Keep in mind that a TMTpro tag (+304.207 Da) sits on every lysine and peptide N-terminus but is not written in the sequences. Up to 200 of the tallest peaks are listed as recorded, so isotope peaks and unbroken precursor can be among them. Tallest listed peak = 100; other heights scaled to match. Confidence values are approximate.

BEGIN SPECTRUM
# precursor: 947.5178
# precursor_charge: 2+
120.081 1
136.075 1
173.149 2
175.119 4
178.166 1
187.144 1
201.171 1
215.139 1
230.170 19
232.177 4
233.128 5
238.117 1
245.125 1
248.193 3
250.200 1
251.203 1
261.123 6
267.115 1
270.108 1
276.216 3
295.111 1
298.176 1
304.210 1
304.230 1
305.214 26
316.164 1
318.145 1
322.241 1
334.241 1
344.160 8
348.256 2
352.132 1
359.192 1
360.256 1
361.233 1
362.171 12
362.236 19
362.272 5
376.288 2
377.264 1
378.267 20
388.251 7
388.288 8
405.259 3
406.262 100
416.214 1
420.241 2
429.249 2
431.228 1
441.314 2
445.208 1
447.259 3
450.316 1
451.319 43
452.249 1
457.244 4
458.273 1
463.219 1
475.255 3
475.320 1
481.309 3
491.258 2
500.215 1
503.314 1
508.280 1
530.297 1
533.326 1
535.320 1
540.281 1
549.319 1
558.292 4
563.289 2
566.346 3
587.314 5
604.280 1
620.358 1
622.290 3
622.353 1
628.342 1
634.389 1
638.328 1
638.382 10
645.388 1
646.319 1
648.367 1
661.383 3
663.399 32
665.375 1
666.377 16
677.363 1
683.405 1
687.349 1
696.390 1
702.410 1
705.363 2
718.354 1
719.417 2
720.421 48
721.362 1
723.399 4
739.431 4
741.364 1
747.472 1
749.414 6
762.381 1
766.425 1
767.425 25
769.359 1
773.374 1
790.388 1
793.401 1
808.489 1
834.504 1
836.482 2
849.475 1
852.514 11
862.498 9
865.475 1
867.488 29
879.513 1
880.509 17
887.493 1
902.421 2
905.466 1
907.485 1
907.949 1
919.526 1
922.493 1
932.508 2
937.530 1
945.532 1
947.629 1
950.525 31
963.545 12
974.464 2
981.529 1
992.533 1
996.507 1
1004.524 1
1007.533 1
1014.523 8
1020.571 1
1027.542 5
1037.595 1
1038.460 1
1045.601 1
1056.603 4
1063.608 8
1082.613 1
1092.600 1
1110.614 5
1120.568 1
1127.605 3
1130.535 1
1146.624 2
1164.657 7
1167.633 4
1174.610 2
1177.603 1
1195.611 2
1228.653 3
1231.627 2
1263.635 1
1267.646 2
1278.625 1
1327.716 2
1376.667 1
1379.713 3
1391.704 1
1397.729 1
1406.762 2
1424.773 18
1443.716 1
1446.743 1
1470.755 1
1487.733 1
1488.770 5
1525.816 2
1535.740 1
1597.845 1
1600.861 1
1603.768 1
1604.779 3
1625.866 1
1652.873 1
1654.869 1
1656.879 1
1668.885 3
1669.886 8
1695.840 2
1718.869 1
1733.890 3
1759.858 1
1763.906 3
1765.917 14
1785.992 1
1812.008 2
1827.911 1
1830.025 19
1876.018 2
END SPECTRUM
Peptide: TPYTIM[+15.9949]FGPDK
Match probability: 99%
Alternatives: none in contention
Modified residues: oxidation on M6
Formula: C75[13C]14H138N14[15N]4O24S
Theoretical neutral mass: 1893.0203 Da
Error: +0.4 ppm
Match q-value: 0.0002
Protein: Calnexin (Canx, P35564)
Position in protein: 184-194
Protein's organism: Mus musculus
Order not shown by the fragments: none
Annotated peaks: [(451.319, "y1"), (566.346, "y2"), (663.399, "y3"), (720.421, "y4"), (867.488, "y5"), (1014.523, "y6"), (1127.605, "y7"), (1228.653, "y8"), (1488.770, "y10"), (406.262, "b1"), (503.314, "b2"), (666.377, "b3"), (767.425, "b4"), (880.509, "b5"), (1027.542, "b6"), (1174.610, "b7"), (1231.627, "b8"), (1443.716, "b10"), (549.319, "y2-NH3"), (645.388, "y3-H2O"), (702.410, "y4-H2O"), (849.475, "y5-H2O"), (950.525, "y6-CH4SO"), (996.507, "y6-H2O"), (1063.608, "y7-CH4SO"), (1164.657, "y8-CH4SO"), (1327.716, "y9-CH4SO"), (1424.773, "y10-CH4SO"), (1470.755, "y10-H2O"), (648.367, "b3-H2O"), (749.414, "b4-H2O"), (862.498, "b5-H2O"), (963.545, "b6-CH4SO"), (1110.614, "b7-CH4SO"), (1167.633, "b8-CH4SO"), (1379.713, "b10-CH4SO"), (378.267, "a1"), (475.320, "a2"), (638.382, "a3"), (739.431, "a4"), (852.514, "a5"), (1146.624, "a7"), (187.144, "internal-TI-CO"), (215.139, "internal-TI"), (233.128, "internal-PY-CO"), (261.123, "internal-PY"), (267.115, "internal-M[+15.9949]F-CO"), (270.108, "internal-GPD"), (295.111, "internal-M[+15.9949]F"), (344.160, "internal-PYT-H2O"), (352.132, "internal-M[+15.9949]FG"), (362.171, "internal-PYT"), (475.255, "internal-PYTI"), (622.290, "internal-PYTIM[+15.9949]"), (769.359, "internal-PYTIM[+15.9949]F"), (120.081, "imm. F"), (136.075, "imm. Y"), (305.214, "tag ion")]

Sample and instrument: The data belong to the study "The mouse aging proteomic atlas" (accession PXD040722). Material from Mus musculus was analysed. Sample details: strain: C57BL/6J; genotype: wild type; mixed in run: ages 6, 15, 24 and 30 months. The digest was prepared with trypsin. MS used: Orbitrap Fusion Lumos.